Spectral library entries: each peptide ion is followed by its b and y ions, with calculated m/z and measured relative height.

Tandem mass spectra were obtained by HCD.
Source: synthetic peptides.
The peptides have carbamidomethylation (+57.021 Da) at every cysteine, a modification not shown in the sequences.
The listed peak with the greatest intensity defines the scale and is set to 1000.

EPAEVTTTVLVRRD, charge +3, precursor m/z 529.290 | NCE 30
```text
530.809, 1000 <y9^2+>
580.343, 935 <y10^2+>
680.383, 566 <y12^2+>
644.865, 339 <y11^2+>
480.285, 137 <y8^2+>
429.761, 36 <y7^2+>
134.045, 20 <y1>
728.910, 17 <y13^2+>
379.238, 12 <y6^2+>
227.103, 10 <b2>
290.146, 8 <y2>
298.140, 8 <b3>
```

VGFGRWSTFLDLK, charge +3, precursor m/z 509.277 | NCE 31
```text
713.878, 1000 <y12^2+>
260.197, 318 <y2>
685.367, 308 <y11^2+>
147.113, 120 <y1>
611.833, 116 <y10^2+>
157.097, 86 <b2>
375.224, 51 <y3>
488.308, 41 <y4>
635.376, 35 <y5>
736.424, 26 <y6>
1038.516, 15 <b9>
823.456, 15 <y7>
790.399, 12 <b7>
1009.535, 11 <y8>
891.447, 10 <b8>
318.192, 10 <y5^2+>
583.322, 8 <y9^2+>
517.288, 7 <b5>
304.166, 5 <b3>
446.227, 4 <b8^2+>
```

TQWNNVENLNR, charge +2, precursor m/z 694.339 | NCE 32
```text
1158.565, 1000 <y9>
230.114, 716 <b2>
972.486, 549 <y8>
645.331, 483 <y5>
858.443, 331 <y7>
516.289, 233 <y4>
744.400, 230 <y6>
289.162, 116 <y2>
175.119, 82 <y1>
402.246, 73 <y3>
416.193, 70 <b3>
579.786, 31 <y9^2+>
530.236, 27 <b4>
644.279, 23 <b5>
743.347, 21 <b6>
```

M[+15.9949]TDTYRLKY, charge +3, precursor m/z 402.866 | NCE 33
```text
182.081, 1000 <y1>
742.425, 597 <y5>
422.240, 590 <y6^2+>
479.753, 560 <y7^2+>
579.361, 414 <y4>
371.716, 287 <y5^2+>
843.472, 283 <y6>
310.176, 217 <y2>
958.499, 111 <y7>
290.184, 101 <y4^2+>
423.260, 100 <y3>
513.258, 61 <b8^2+>
530.277, 45 <y8^2+>
249.090, 41 <b2>
```

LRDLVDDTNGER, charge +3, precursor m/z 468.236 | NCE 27
```text
498.303, 1000 <b4>
475.226, 743 <y4>
597.372, 520 <b5>
361.183, 483 <y3>
806.328, 357 <y7>
576.274, 356 <y5>
827.426, 345 <b7>
712.399, 264 <b6>
691.301, 200 <y6>
385.219, 183 <b3>
175.119, 140 <y1>
464.740, 118 <b8^2+>
288.640, 58 <y5^2+>
928.473, 55 <b8>
304.162, 49 <y2>
414.217, 45 <b7^2+>
356.703, 43 <b6^2+>
270.192, 35 <b2>
299.190, 26 <b5^2+>
249.655, 25 <b4^2+>
238.117, 21 <y4^2+>
550.273, 14 <b10^2+>
645.308, 12 <y11^2+>
```

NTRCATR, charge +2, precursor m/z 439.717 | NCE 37
```text
507.234, 1000 <y4>
175.119, 938 <y1>
347.204, 372 <y3>
276.167, 205 <y2>
704.314, 183 <b6>
216.098, 151 <b2>
603.267, 146 <b5>
532.230, 131 <b4>
372.199, 115 <b3>
332.171, 103 <y5^2+>
382.695, 98 <y6^2+>
```

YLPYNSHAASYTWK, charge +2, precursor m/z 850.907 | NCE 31
```text
712.833, 1000 <y12^2+>
826.409, 243 <y7>
333.192, 236 <y2>
1424.659, 230 <y12>
755.372, 176 <y6>
963.468, 165 <y8>
1164.543, 156 <y10>
147.113, 150 <y1>
277.155, 135 <b2>
1050.500, 134 <y9>
664.307, 131 <y11^2+>
582.775, 129 <y10^2+>
434.240, 117 <y3>
684.335, 111 <y5>
1327.607, 74 <y11>
769.375, 59 <y13^2+>
482.238, 57 <y8^2+>
597.303, 51 <y4>
946.442, 27 <b8>
525.754, 23 <y9^2+>
374.207, 23 <b3>
875.405, 15 <b7>
1017.479, 13 <b9>
1104.511, 11 <b10>
1368.622, 10 <b12>
634.291, 9 <b11^2+>
651.314, 4 <b5>
```

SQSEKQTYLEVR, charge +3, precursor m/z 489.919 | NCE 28
```text
626.830, 1000 <y10^2+>
516.314, 661 <y4>
216.098, 371 <b2>
403.230, 354 <y3>
679.377, 293 <y5>
274.187, 240 <y2>
780.425, 228 <y6>
518.793, 204 <y8^2+>
908.484, 168 <y7>
789.374, 147 <b7>
583.314, 70 <y9^2+>
175.119, 63 <y1>
258.661, 55 <y4^2+>
395.190, 51 <b7^2+>
952.437, 49 <b8>
688.326, 46 <b6>
340.192, 33 <y5^2+>
560.267, 26 <b5>
303.130, 25 <b3>
1036.579, 15 <y8>
432.173, 15 <b4>
476.722, 12 <b8^2+>
```

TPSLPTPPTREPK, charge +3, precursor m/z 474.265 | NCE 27
```text
412.735, 1000 <y7^2+>
511.785, 998 <y9^2+>
611.843, 585 <y11^2+>
199.108, 361 <b2>
244.166, 314 <y2>
824.462, 307 <y7>
727.410, 241 <y6>
568.327, 207 <y10^2+>
660.370, 190 <y12^2+>
399.224, 152 <b4>
589.314, 146 <b11^2+>
286.140, 112 <b3>
597.324, 100 <b6>
463.259, 65 <y8^2+>
1022.563, 63 <y9>
147.113, 60 <y1>
630.357, 43 <y5>
925.510, 41 <y8>
364.208, 41 <y6^2+>
496.277, 40 <b5>
187.108, 17 <y3^2+>
524.793, 13 <b10^2+>
529.309, 11 <y4>
892.477, 9 <b9>
```

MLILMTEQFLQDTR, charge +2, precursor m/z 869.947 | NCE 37
```text
245.132, 1000 <b2>
276.167, 718 <y2>
1268.594, 472 <y10>
1137.553, 462 <y9>
358.216, 414 <b3>
1381.678, 311 <y11>
779.405, 200 <y6>
1036.506, 198 <y8>
907.463, 183 <y7>
175.119, 122 <y1>
632.336, 120 <y5>
1494.762, 93 <y12>
391.194, 86 <y3>
519.252, 81 <y4>
471.300, 45 <b4>
```